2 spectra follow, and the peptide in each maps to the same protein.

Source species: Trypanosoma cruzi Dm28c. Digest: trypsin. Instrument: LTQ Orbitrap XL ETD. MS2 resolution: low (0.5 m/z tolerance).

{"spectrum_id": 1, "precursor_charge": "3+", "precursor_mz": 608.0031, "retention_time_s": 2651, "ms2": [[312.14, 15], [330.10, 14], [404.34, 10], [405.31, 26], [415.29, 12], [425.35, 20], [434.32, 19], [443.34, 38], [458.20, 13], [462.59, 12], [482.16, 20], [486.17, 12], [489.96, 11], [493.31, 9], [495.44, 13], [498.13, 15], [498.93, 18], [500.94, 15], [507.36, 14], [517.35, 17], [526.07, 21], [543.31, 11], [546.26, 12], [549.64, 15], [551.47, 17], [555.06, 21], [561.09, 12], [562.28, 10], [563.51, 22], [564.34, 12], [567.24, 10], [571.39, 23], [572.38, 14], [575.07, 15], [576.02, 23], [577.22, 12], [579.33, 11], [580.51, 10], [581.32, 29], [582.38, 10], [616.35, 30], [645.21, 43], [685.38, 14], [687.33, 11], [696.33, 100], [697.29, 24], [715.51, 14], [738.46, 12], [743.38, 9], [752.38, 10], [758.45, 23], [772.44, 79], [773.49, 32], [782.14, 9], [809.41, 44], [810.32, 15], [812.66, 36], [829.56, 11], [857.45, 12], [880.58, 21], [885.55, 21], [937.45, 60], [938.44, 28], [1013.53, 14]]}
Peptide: VVKEQTSLGAIDVYATK
Match confidence: 99%
Competing matches: -
Fragment annotation: 443.34 [b8^2], 482.16 [y4], 507.36 [b10^2], 526.07 [y10^2], 581.32 [y5], 582.38 [y5 13C], 685.38 [b6], 696.33 [y6], 697.29 [y6 13C], 752.38 [b14^2], 772.44 [b7], 773.49 [b7 13C], 809.41 [y7], 810.32 [y7 13C], 812.66 [y15^2], 885.55 [b8], 937.45 [y9], 938.44 [y9 13C], 1013.53 [b10]

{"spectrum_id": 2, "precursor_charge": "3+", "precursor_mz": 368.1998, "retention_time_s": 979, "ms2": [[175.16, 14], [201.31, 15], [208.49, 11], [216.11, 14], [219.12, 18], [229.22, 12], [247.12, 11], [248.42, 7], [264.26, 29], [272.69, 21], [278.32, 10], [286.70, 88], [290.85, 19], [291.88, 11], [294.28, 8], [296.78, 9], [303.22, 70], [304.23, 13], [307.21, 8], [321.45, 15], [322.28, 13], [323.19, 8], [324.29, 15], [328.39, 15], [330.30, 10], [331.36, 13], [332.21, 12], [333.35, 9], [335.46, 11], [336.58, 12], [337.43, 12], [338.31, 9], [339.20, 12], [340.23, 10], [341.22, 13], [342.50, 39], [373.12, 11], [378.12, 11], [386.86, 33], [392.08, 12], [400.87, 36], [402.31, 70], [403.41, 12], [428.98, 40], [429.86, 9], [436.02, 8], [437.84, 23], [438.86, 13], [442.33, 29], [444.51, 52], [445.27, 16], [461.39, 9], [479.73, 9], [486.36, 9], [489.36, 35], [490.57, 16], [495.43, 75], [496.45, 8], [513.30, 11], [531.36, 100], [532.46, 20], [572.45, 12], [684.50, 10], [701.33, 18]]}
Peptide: SKDLQEVQR
Match confidence: 99%
Competing matches: -
Fragment annotation: 175.16 [y1], 216.11 [b2], 286.70 [b5^2], 303.22 [y2], 330.30 [y5^2], 386.86 [y6^2], 400.87 [b7^2], 402.31 [y3], 403.41 [y3 13C], 444.51 [y7^2], 531.36 [y4], 532.46 [y4 13C], 572.45 [b5], 701.33 [b6]

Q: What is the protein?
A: Nucleoside phosphorylase (TCDM_03298, V5BP86).

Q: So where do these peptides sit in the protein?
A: SKDLQEVQR (178-186), VVKEQTSLGAIDVYATK (187-203).

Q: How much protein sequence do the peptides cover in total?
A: Residue count: 26 covered of 344 total (8%).